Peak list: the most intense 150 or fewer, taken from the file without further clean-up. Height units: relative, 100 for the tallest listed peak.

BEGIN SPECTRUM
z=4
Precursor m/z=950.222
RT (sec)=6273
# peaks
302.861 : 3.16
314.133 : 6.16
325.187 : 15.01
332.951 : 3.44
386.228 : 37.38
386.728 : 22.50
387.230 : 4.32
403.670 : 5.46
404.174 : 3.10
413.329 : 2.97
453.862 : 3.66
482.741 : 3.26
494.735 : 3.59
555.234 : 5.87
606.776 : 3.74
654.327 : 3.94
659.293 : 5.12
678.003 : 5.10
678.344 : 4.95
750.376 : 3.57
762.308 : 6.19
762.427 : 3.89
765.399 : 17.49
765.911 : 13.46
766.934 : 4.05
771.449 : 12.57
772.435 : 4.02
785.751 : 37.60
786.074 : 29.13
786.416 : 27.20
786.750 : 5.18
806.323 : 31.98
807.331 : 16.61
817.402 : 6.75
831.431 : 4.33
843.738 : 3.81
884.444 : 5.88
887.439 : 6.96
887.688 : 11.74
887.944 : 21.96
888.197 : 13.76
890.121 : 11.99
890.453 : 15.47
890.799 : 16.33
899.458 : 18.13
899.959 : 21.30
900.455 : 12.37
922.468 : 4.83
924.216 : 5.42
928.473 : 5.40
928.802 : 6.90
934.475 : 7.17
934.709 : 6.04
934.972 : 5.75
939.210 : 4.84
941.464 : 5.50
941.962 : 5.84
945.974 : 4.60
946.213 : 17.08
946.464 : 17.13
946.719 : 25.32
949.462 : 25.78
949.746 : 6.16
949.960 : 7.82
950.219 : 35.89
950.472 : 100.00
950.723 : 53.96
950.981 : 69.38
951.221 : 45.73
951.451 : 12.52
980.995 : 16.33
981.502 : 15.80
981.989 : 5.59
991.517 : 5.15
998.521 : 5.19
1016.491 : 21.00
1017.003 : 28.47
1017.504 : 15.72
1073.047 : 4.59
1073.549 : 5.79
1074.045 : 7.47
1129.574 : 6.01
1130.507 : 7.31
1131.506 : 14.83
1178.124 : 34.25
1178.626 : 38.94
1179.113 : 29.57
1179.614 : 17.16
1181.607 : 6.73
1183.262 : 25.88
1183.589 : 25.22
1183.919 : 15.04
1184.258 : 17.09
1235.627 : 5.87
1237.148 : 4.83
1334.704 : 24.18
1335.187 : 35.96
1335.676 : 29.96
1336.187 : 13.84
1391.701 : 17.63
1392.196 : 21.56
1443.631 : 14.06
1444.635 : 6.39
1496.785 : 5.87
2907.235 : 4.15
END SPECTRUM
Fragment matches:
- y6, 771.449
- y6++, 386.228
- y13++, 765.399
- y15++ +HM, 899.458
- y16++ +Y, 980.995
- y16+++, 654.327
- y17++ +A, 1016.491
- y17+++, 678.003
- y18++ +L, 1073.047
- y19++ +L, 1129.574
- y20++ +P, 1178.124
- y20+++, 785.751
- y21++ +D, 1235.627
- y23++ +PT, 1334.704
- y23+++, 890.121
- y24++ +N, 1391.701
- y26++ +PL, 1496.785
- y30++++, 887.439
- b5, 659.293
- b6 +M(+15.99), 806.323
- b6++, 403.670
- b9 +PLN, 1130.507
- b12 +PTD, 1443.631
- parent-NH3++++, 945.974
- parent++++, 950.219
- int PTD, 314.133
- int PLN, 325.187
- y6++ isotope, 386.728
- y6++ 2nd isotope, 387.230
- b6++ isotope, 404.174
- b6 isotope, 807.331
- y30++++ isotope, 887.688
- y30++++ 2nd isotope, 887.944
- y30++++ 3rd isotope, 888.197
- y23+++ isotope, 890.453
- y15++ isotope, 899.959
- y15++ 2nd isotope, 900.455
- parent++++ isotope, 950.472
- parent++++ 2nd isotope, 950.723
- parent++++ 3rd isotope, 950.981
- y16++ isotope, 981.502
- y18++ isotope, 1073.549
- y18++ 2nd isotope, 1074.045
- y20++ isotope, 1178.626
- y24++ isotope, 1392.196
- b12 isotope, 1444.635
Shortlist:
1. NHPFYM(+15.99)PLNPTDPLLAYHMPGLYNVDPTIRER | 90%
Bond coverage: 14 of 31
Species: Homo sapiens
Measured neutral mass: 3796.859 Da
Residues whose order the peaks leave open: N1-H2, P3-Y5, P7-L8, P10-T11, H18-M19, P20-D26, P27-R32

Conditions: This one is from Homo sapiens. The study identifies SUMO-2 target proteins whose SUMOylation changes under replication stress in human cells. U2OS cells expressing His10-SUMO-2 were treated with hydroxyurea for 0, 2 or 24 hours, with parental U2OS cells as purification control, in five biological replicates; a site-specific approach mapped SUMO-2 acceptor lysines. Experimental condition: strain: U2OS; extract: His10-SUMO-2 conjugate purification (denaturing). The protease here was trypsin. Fragmentation = HCD.